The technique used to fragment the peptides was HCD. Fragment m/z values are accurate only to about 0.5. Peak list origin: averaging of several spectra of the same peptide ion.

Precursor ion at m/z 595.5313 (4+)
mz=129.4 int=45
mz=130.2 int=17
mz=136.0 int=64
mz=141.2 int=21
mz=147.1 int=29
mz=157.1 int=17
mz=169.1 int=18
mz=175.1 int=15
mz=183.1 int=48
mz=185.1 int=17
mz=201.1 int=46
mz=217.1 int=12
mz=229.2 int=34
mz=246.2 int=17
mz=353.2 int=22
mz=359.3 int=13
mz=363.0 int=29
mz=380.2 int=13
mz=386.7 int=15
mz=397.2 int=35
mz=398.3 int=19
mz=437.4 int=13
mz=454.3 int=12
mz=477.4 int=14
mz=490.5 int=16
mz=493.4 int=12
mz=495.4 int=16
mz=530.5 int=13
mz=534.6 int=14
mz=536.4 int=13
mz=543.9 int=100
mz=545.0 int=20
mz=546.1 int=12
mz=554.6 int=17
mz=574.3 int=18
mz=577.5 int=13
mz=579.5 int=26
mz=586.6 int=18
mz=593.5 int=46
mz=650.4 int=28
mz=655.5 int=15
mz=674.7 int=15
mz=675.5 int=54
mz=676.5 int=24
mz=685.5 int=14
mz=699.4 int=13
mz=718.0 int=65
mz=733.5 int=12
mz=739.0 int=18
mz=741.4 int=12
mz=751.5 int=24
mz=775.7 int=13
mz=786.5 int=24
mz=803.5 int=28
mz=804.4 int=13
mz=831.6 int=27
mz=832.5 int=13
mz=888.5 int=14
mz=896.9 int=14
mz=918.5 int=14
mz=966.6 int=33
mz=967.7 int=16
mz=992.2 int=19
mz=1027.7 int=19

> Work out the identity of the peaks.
[(136.0, "Y immonium"), (147.1, "y1"), (201.1, "a2"), (229.2, "b2"), (246.2, "y2"), (359.3, "y3"), (397.2, "b4"), (490.5, "y4"), (675.5, "y6"), (676.5, "y6 isotope"), (718.0, "y19 3+"), (741.4, "b7"), (751.5, "y13 2+"), (786.5, "y7-NH3"), (803.5, "y7"), (804.4, "y7 isotope"), (966.6, "y8"), (967.7, "y8 isotope"), (992.2, "y17 2+"), (1027.7, "y18 2+")]

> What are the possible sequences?
LDPANDDHPSHDVYQGQMLVK
How sure: 99%

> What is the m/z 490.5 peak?
mz=490.5; ion=y4; description=the last 4 residues (MLVK), charge 1+